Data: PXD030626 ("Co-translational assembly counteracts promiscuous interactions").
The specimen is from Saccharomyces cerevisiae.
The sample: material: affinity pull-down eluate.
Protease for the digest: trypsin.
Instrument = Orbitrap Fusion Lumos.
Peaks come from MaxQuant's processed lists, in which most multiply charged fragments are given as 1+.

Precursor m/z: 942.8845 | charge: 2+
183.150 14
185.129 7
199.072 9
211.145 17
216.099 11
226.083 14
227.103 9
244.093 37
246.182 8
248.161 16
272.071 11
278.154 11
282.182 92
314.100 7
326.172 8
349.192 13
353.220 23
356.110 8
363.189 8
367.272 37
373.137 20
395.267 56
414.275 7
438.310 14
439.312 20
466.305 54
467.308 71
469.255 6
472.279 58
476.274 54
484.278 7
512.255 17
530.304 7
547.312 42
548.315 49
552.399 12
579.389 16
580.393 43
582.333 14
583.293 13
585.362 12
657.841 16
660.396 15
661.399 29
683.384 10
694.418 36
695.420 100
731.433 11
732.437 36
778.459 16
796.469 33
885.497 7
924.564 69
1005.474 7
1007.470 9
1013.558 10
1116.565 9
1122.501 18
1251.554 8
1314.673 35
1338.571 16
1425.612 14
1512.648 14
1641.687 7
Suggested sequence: NEESSSEDYNFAYAMK (confidence 99%)
PTMs: none
Elemental formula: C80H113N19O32S
Error: +1.3 ppm
Backbone bonds with an ion: 11 of 15
Neutral mass: 1883.754 Da
Residues whose order the peaks leave open: N1-E2, Y9-F11, M15-K16
Ion assignments:
216.099  a2
226.083  b2-H2O
244.093  b2
278.154  y2
349.192  y3
356.110  b3-NH3
373.137  b3
512.255  y4
583.293  y5
1007.470  y8
1122.501  y9
1251.554  y10
1338.571  y11
1425.612  y12
1512.648  y13
1641.687  y14